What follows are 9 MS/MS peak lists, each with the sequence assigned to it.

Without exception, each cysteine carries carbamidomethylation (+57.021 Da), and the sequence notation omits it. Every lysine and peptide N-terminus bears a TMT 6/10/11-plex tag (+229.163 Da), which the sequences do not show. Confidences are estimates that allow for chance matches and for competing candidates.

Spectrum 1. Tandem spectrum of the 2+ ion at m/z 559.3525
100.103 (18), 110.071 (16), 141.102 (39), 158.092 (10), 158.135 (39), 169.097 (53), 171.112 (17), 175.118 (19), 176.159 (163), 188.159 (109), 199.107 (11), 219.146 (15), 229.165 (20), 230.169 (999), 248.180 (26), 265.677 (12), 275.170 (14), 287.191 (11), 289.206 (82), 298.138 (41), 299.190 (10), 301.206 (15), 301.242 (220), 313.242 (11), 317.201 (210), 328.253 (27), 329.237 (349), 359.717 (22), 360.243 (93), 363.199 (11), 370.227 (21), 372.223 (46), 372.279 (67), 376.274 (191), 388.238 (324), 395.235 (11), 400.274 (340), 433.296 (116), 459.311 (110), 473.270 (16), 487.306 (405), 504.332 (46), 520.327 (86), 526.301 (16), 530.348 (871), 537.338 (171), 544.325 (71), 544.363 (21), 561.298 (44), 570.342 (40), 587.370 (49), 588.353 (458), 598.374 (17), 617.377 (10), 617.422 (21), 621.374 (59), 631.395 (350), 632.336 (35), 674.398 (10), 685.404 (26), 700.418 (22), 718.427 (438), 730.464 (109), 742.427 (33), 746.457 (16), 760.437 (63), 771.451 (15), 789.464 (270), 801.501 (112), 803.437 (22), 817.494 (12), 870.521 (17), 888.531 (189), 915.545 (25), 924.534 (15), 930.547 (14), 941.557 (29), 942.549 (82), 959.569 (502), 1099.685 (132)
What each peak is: 376.27 [y(1) +K], 433.30 [y(2) +G], 530.35 [y(3) +P], 631.40 [y(4) +T], 730.46 [y(5) +V], 801.50 [y(6) +A], 317.20 [b(1) +S], 388.24 [b(2) +A], 487.31 [b(3) +V], 588.35 [b(4) +T], 685.40 [b(5) +P], 742.43 [b(6) +G], 370.23 [b(2)-H2O], 570.34 [b(4)-H2O], 289.21 [a(1)], 360.24 [a(2)], 459.31 [a(3)], 171.11 [AV internal], 199.11 [TP internal], 230.17 [tag ion]
Shortlist: {"SAVTPGK": "99%"}
Error: -0.4 ppm
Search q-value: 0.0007
Organism: Nematostella vectensis
Neutral mass: 1116.690 Da

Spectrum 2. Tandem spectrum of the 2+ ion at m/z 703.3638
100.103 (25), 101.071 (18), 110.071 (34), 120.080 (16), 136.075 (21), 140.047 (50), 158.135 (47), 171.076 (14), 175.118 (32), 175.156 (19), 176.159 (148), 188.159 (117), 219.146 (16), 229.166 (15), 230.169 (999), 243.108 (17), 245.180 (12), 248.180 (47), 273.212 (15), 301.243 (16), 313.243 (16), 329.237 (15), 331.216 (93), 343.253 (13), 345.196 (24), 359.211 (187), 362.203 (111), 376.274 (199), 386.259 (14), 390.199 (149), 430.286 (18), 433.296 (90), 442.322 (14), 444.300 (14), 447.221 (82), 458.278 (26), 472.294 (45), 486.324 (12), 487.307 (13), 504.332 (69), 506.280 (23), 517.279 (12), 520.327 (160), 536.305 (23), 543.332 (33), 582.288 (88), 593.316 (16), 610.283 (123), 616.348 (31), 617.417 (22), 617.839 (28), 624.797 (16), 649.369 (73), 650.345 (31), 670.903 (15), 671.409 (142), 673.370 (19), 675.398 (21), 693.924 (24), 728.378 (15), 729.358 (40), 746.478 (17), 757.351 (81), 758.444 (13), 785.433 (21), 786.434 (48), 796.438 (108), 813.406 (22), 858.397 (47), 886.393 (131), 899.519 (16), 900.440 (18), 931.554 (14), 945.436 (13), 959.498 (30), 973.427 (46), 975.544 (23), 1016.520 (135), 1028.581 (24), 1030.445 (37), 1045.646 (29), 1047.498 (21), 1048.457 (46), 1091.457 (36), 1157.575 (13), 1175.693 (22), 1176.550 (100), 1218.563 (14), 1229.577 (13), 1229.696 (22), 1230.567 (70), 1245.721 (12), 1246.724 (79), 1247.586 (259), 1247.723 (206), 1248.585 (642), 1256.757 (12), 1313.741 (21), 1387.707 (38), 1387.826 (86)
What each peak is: 376.27 [y(1) +K], 433.30 [y(2) +G], 520.33 [y(3) +S], 649.37 [y(4) +E], 796.44 [y(5) +F], 959.50 [y(6) +Y], 1016.52 [y(7) +G], 390.20 [b(1) +C], 447.22 [b(2) +G], 610.28 [b(3) +Y], 757.35 [b(4) +F], 886.39 [b(5) +E], 973.43 [b(6) +S], 1030.45 [b(7) +G], 362.20 [a(1)], 582.29 [a(3)], 729.36 [a(4)], 858.40 [a(5)], 945.44 [a(6)], 120.08 [Imm-F], 136.08 [Imm-Y], 230.17 [tag ion]
Shortlist: {"CGYFESGK": "99%"}
Error: +1.2 ppm
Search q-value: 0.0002
Organism: Nematostella vectensis
Neutral mass: 1404.713 Da

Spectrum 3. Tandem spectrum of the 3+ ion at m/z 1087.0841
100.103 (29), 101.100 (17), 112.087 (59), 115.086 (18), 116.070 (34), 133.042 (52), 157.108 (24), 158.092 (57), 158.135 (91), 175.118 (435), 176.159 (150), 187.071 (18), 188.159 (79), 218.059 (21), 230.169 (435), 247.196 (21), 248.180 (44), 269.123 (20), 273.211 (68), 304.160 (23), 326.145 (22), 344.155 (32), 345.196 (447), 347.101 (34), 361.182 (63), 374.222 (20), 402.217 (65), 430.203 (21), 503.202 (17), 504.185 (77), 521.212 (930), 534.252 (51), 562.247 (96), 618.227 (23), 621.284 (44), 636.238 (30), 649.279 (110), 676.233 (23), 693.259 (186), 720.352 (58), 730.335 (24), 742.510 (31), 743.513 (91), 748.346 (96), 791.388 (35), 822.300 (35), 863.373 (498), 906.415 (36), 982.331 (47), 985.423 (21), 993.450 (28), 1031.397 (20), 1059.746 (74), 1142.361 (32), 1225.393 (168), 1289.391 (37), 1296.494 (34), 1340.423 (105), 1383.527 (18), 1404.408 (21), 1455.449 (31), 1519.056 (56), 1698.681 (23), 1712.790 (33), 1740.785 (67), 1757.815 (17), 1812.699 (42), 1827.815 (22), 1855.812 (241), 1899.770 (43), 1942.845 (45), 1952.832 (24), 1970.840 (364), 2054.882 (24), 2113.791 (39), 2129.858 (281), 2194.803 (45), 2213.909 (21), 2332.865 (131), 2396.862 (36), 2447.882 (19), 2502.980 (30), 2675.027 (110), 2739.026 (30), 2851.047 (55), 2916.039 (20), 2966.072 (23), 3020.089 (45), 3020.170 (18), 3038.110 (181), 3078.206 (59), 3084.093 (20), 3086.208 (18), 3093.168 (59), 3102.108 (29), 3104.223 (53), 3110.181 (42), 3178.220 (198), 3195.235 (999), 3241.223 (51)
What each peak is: 175.12 [y(1) +R], 304.16 [y(2) +E], 361.18 [y(3) +G], 521.21 [y(4) +C], 636.24 [y(5) +D], 693.26 [y(6) +G], 822.30 [y(7) +E], 982.33 [y(8) +C], 1142.36 [y(9) +C], 1289.39 [y(10) +M(ox)], 2194.80 [y(16)], 2396.86 [y(18) +SD], 345.20 [b(1) +D], 402.22 [b(2) +G], 562.25 [b(3) +C], 649.28 [b(4) +S], 748.35 [b(5) +V], 863.37 [b(6) +D], 1296.49 [b(10)], 1383.53 [b(11) +S], 1740.79 [b(12) +K], 1855.81 [b(13) +D], 1970.84 [b(14) +D], 2739.03 [b(20)], 157.11 [y(1)-H2O], 158.09 [y(1)-NH3], 344.16 [y(3)-NH3], 503.20 [y(4)-H2O], 504.19 [y(4)-NH3], 618.23 [y(5)-H2O], 676.23 [y(6)-NH3], 1225.39 [y(10)-CH4SO], 1340.42 [y(11)-CH4SO], 1455.45 [y(12)-CH4SO], 1812.70 [y(13)-CH4SO], 2332.87 [y(18)-CH4SO], 2447.88 [y(19)-CH4SO], 2851.05 [y(23)-CH4SO], 730.34 [b(5)-H2O], 1952.83 [b(14)-H2O], 2213.91 [b(16)-CH4SO], 2502.98 [b(18)-CH4SO], 2675.03 [b(20)-CH4SO], 374.22 [a(2)], 534.25 [a(3)], 621.28 [a(4)], 720.35 [a(5)], 1712.79 [a(12)], 1827.82 [a(13)], 1942.85 [a(14)], 187.07 [EG internal], 218.06 [GC internal], 347.10 [DCA internal], 112.09 [Imm-R-NH3], 133.04 [Imm-C(cam)], 230.17 [tag ion]
Shortlist: {"DGCSVDSDCASKDDM(ox)CCEGDCGER": "99%"}
Error: -1.1 ppm
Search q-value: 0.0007
Organism: Nematostella vectensis
Neutral mass: 3258.230 Da

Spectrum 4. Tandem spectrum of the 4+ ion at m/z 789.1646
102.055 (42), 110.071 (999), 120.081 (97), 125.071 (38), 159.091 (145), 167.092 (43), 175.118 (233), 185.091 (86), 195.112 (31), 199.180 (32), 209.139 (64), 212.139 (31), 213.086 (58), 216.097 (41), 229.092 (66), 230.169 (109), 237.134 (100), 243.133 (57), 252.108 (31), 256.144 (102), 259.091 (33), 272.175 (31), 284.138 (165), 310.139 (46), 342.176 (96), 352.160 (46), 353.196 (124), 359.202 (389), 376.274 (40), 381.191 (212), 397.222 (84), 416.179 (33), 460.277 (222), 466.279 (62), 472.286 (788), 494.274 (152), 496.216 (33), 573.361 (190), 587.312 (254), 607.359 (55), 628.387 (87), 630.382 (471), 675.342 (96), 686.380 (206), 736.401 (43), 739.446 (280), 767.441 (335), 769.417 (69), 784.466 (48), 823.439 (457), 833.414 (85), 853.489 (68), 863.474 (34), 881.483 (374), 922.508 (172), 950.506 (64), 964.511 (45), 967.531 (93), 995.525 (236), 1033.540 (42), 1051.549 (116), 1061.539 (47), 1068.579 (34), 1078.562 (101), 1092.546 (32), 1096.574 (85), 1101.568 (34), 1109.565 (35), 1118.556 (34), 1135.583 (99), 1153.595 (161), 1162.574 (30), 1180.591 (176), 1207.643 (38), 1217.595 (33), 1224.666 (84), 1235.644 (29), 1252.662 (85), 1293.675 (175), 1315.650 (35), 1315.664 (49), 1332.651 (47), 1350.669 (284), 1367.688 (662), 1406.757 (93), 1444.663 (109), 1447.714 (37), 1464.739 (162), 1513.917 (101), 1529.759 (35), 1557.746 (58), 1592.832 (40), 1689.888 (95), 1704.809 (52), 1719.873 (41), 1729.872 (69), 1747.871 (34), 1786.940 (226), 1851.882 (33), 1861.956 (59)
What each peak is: 175.12 [y(1) +R], 359.20 [y(3) +PS], 472.29 [y(4) +I], 587.31 [y(5) +D], 686.38 [y(6) +V], 823.44 [y(7) +H], 922.51 [y(8) +V], 1051.55 [y(9) +E], 1180.59 [y(10) +E], 1293.68 [y(11) +L], 1406.76 [y(12) +L], 1592.83 [y(13) +W], 1689.89 [y(14) +P], 1786.94 [y(15) +P], 460.28 [b(2) +MV], 573.36 [b(3) +I], 630.38 [b(4) +G], 767.44 [b(5) +H], 881.48 [b(6) +N], 995.53 [b(7) +N], 1096.57 [b(8) +T], 1153.60 [b(9) +G], 1252.66 [b(10) +V], 1367.69 [b(11) +D], 1464.74 [b(12) +P], 1747.87 [b(14) +PW], 342.18 [y(3)-NH3], 1033.54 [y(9)-H2O], 1162.57 [y(10)-H2O], 863.47 [b(6)-H2O], 1078.56 [b(8)-H2O], 1135.58 [b(9)-H2O], 1235.64 [b(10)-NH3], 1350.67 [b(11)-NH3], 675.34 [b(11)-H2O 2+], 1447.71 [b(12)-NH3], 1729.87 [b(14)-H2O], 739.45 [a(5)], 853.49 [a(6)], 967.53 [a(7)], 1068.58 [a(8)], 1224.67 [a(10)], 1719.87 [a(14)], 185.09 [PS internal], 195.11 [PP internal], 209.14 [VH-CO internal], 213.09 [DP internal], 216.10 [NT internal], 229.09 [NN internal], 237.13 [VH internal], 243.13 [LE internal], 252.11 [HN internal], 256.14 [PW-CO internal], 259.09 [EE internal], 284.14 [PW internal], 310.14 [DPP internal], 352.16 [HVD internal], 381.19 [PPW internal], 397.22 [PWL internal], 494.27 [PPWL internal], 496.22 [DPPW internal], 607.36 [PPWLL internal], 736.40 [PPWLLE internal], 102.06 [Imm-E], 110.07 [Imm-H], 159.09 [Imm-W], 230.17 [tag ion]
Shortlist: {"MVIGHNNTGVDPPWLLEEVHVDIPSR": "99%"}
Error: +0.4 ppm
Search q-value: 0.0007
Organism: Nematostella vectensis
Neutral mass: 3152.629 Da

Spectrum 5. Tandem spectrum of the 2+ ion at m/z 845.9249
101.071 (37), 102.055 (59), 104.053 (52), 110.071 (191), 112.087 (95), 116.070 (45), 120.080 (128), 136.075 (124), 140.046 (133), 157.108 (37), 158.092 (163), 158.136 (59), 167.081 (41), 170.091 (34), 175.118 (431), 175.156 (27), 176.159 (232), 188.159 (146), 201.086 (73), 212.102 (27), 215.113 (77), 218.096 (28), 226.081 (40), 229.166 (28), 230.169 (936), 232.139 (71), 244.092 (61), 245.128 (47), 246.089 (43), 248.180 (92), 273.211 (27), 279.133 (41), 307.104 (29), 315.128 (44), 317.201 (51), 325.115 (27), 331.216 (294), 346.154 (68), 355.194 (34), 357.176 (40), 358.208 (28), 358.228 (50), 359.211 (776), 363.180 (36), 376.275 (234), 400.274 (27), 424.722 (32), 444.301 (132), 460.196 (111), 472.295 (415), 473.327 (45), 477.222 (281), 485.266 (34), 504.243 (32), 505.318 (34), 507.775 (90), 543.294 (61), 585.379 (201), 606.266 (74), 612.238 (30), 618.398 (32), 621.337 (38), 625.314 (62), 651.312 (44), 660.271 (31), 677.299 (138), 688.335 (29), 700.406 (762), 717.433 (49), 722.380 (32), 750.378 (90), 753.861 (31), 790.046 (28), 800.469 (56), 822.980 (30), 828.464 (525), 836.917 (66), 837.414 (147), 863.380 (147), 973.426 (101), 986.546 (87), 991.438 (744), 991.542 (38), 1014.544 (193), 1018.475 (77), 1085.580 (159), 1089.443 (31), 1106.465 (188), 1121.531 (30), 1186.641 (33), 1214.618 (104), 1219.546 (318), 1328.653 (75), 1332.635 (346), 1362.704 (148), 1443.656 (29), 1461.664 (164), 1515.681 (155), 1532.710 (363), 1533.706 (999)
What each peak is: 175.12 [y(1) +R], 232.14 [y(2) +G], 363.18 [y(3) +M], 477.22 [y(4) +N], 606.27 [y(5) +E], 677.30 [y(6) +A], 863.38 [y(7) +W], 991.44 [y(8) +Q], 1106.47 [y(9) +D], 1219.55 [y(10) +L], 1332.64 [y(11) +I], 359.21 [b(1) +E], 472.30 [b(2) +I], 585.38 [b(3) +L], 700.41 [b(4) +D], 828.46 [b(5) +Q], 1014.54 [b(6) +W], 1085.58 [b(7) +A], 1214.62 [b(8) +E], 1328.65 [b(9) +N], 157.11 [y(1)-H2O], 158.09 [y(1)-NH3], 215.11 [y(2)-NH3], 346.15 [y(3)-NH3], 460.20 [y(4)-NH3], 660.27 [y(6)-NH3], 973.43 [y(8)-H2O], 1089.44 [y(9)-NH3], 331.22 [a(1)], 444.30 [a(2)], 800.47 [a(5)], 986.55 [a(6)], 836.92 [parent-H2O 2+], 837.41 [parent-NH3 2+], 201.09 [AE internal], 218.10 [NM-CO internal], 244.09 [DQ internal], 246.09 [NM internal], 315.13 [AEN internal], 357.18 [LDQ internal], 101.07 [Imm-Q], 102.06 [Imm-E], 104.05 [Imm-M], 112.09 [Imm-R-NH3], 230.17 [tag ion]
Shortlist: {"EILDQWAENMGR": "99%"}
Error: +0.3 ppm
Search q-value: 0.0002
Organism: Nematostella vectensis
Neutral mass: 1689.835 Da

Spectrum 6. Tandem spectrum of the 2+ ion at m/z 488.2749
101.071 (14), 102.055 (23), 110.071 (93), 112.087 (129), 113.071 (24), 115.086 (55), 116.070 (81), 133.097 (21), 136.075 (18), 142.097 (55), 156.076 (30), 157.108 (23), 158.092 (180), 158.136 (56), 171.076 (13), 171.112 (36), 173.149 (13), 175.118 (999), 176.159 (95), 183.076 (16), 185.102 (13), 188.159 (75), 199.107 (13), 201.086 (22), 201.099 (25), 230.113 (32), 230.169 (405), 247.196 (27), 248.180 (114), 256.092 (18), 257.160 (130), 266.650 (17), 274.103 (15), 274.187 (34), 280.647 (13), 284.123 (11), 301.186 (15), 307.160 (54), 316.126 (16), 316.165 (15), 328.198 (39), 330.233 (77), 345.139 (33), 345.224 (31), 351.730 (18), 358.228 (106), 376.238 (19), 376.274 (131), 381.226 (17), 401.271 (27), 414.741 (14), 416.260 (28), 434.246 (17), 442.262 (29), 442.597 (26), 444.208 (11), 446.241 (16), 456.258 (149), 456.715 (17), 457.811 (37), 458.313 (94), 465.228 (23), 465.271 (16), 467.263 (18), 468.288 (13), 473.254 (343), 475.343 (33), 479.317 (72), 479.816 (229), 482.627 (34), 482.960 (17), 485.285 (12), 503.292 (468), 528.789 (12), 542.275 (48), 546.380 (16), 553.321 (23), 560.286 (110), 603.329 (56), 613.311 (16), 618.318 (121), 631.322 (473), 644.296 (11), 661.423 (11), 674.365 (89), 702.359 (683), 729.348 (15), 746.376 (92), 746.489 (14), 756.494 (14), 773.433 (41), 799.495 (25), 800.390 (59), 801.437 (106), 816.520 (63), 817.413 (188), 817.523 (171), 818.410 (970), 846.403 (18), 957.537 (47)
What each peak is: 175.12 [y(1) +R], 274.19 [y(2) +V], 345.22 [y(3) +A], 416.26 [y(4) +A], 503.29 [y(5) +S], 618.32 [y(6) +D], 358.23 [b(1) +Q], 473.25 [b(2) +D], 560.29 [b(3) +S], 631.32 [b(4) +A], 702.36 [b(5) +A], 157.11 [y(1)-H2O], 158.09 [y(1)-NH3], 257.16 [y(2)-NH3], 328.20 [y(3)-NH3], 485.29 [y(5)-H2O], 542.28 [b(3)-H2O], 613.31 [b(4)-H2O], 330.23 [a(1)], 603.33 [a(4)], 674.37 [a(5)], 171.11 [AV internal], 230.11 [SAA internal], 256.09 [DSA-H2O internal], 274.10 [DSA internal], 345.14 [DSAA internal], 101.07 [Imm-Q], 112.09 [Imm-R-NH3], 230.17 [tag ion]
Shortlist: {"QDSAAVR": "99%"}
Error: +0.5 ppm
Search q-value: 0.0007
Organism: Nematostella vectensis
Neutral mass: 974.535 Da

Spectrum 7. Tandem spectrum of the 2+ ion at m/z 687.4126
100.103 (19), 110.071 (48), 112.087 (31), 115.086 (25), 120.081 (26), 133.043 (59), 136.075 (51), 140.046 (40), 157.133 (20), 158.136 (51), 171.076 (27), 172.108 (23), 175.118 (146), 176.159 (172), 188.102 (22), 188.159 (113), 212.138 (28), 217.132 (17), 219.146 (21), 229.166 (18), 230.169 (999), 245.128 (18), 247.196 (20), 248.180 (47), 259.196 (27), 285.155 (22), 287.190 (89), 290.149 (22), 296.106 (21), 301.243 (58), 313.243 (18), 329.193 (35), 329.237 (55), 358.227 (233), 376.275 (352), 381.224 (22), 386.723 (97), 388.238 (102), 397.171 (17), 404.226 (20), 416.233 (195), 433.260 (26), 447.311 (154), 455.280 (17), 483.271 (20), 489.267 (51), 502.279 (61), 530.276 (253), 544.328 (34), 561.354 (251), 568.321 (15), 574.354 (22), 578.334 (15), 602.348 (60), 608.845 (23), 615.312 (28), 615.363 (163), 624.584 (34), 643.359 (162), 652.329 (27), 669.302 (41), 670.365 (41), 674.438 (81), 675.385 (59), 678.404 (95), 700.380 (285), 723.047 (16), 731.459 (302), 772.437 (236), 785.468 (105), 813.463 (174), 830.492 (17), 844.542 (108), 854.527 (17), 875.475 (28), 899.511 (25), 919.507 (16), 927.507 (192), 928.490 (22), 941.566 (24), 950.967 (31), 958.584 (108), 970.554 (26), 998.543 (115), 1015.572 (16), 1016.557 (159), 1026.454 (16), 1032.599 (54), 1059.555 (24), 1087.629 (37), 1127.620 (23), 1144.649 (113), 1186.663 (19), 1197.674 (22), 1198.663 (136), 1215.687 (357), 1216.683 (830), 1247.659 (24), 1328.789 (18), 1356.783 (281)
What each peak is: 376.28 [y(1) +K], 447.31 [y(2) +A], 561.35 [y(3) +N], 674.44 [y(4) +I], 731.46 [y(5) +G], 844.54 [y(6) +L], 958.58 [y(7) +N], 1087.63 [y(8) +E], 287.19 [b(1) +G], 416.23 [b(2) +E], 530.28 [b(3) +N], 643.36 [b(4) +L], 700.38 [b(5) +G], 813.46 [b(6) +I], 927.51 [b(7) +N], 998.54 [b(8) +A], 941.57 [y(7)-NH3], 259.20 [a(1)], 388.24 [a(2)], 502.28 [a(3)], 615.36 [a(4)], 785.47 [a(6)], 899.51 [a(7)], 970.55 [a(8)], 678.40 [parent-H2O 2+], 285.16 [NLG internal], 230.17 [tag ion]
Shortlist: {"GENLGINAK": "99%"}
Error: +1.9 ppm
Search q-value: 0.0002
Organism: Nematostella vectensis
Neutral mass: 1372.811 Da

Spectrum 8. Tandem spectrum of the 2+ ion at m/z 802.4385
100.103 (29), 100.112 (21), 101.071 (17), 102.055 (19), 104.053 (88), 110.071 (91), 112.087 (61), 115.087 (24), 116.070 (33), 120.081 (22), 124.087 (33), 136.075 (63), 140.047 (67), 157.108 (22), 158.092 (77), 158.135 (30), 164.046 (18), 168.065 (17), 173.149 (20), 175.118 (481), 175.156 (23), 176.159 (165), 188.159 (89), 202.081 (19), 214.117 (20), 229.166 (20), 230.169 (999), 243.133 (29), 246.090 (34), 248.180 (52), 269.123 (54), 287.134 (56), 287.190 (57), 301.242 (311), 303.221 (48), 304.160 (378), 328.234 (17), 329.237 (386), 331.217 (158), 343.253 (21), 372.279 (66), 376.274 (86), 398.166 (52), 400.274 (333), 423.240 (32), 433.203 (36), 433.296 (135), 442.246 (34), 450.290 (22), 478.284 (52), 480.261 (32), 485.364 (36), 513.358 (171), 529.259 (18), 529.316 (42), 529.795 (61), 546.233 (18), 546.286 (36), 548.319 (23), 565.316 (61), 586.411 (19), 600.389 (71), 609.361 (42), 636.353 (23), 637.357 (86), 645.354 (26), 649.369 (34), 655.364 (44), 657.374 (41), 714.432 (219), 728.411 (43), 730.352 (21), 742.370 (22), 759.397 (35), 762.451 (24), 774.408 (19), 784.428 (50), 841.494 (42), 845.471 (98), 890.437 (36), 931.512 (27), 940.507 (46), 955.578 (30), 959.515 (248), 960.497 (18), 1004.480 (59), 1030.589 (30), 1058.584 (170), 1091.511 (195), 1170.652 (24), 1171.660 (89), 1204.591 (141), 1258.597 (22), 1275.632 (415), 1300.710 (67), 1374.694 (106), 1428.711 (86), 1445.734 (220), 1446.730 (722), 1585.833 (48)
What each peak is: 175.12 [y(1) +R], 304.16 [y(2) +E], 433.20 [y(3) +E], 546.29 [y(4) +I], 645.35 [y(5) +V], 759.40 [y(6) +N], 890.44 [y(7) +M], 1004.48 [y(8) +N], 1091.51 [y(9) +S], 1204.59 [y(10) +L], 1275.63 [y(11) +A], 329.24 [b(1) +V], 400.27 [b(2) +A], 513.36 [b(3) +L], 600.39 [b(4) +S], 714.43 [b(5) +N], 845.47 [b(6) +M], 959.52 [b(7) +N], 1058.58 [b(8) +V], 1171.66 [b(9) +I], 1300.71 [b(10) +E], 157.11 [y(1)-H2O], 158.09 [y(1)-NH3], 287.13 [y(2)-NH3], 529.26 [y(4)-NH3], 742.37 [y(6)-NH3], 1258.60 [y(11)-NH3], 301.24 [a(1)], 372.28 [a(2)], 485.36 [a(3)], 1030.59 [a(8)], 202.08 [SN internal], 214.12 [NV internal], 243.13 [IE internal], 246.09 [NM internal], 102.06 [Imm-E], 104.05 [Imm-M], 112.09 [Imm-R-NH3], 230.17 [tag ion]
Shortlist: {"VALSNMNVIEER": "99%"}
Error: +1.4 ppm
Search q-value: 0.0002
Organism: Nematostella vectensis
Neutral mass: 1602.862 Da

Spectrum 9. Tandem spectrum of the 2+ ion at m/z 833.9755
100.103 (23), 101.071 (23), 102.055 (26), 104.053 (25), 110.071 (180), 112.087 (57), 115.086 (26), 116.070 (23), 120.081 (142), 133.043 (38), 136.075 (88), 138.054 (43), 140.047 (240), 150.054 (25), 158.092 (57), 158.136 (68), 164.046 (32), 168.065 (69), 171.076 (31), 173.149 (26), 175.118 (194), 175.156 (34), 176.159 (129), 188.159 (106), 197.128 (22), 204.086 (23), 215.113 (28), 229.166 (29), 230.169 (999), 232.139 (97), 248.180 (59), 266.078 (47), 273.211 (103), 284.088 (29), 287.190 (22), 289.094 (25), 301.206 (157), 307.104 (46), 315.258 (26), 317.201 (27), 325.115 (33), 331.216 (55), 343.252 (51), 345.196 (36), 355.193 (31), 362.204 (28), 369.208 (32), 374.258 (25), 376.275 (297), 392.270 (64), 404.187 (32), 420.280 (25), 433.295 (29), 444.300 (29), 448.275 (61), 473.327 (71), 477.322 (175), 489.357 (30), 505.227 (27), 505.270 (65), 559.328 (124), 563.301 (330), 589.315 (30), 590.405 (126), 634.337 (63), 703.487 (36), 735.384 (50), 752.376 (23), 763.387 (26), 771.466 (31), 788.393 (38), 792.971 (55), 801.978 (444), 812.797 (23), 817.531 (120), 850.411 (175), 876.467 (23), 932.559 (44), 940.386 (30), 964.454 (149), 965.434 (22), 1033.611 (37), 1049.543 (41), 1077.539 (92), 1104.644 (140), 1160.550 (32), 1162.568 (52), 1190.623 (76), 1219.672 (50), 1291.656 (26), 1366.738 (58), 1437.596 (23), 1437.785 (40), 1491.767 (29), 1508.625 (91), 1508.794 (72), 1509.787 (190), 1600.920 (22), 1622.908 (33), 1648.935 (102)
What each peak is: 376.28 [y(1) +K], 477.32 [y(2) +T], 590.41 [y(3) +L], 703.49 [y(4) +I], 817.53 [y(5) +N], 932.56 [y(6) +D], 1033.61 [y(7) +T], 1104.64 [y(8) +A], 1219.67 [y(9) +D], 1366.74 [y(10) +F], 301.21 [b(1) +A], 448.28 [b(2) +F], 563.30 [b(3) +D], 634.34 [b(4) +A], 735.38 [b(5) +T], 850.41 [b(6) +D], 964.45 [b(7) +N], 1077.54 [b(8) +I], 1190.62 [b(9) +L], 273.21 [a(1)], 420.28 [a(2)], 1049.54 [a(8)], 120.08 [Imm-F], 230.17 [tag ion]
Shortlist: {"AFDATDNILTK": "99%"}
Error: +1.3 ppm
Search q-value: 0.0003
Organism: Nematostella vectensis
Neutral mass: 1665.936 Da

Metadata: Material from Nematostella vectensis was analysed. Proteins were digested with trypsin. MS instrument: Q Exactive.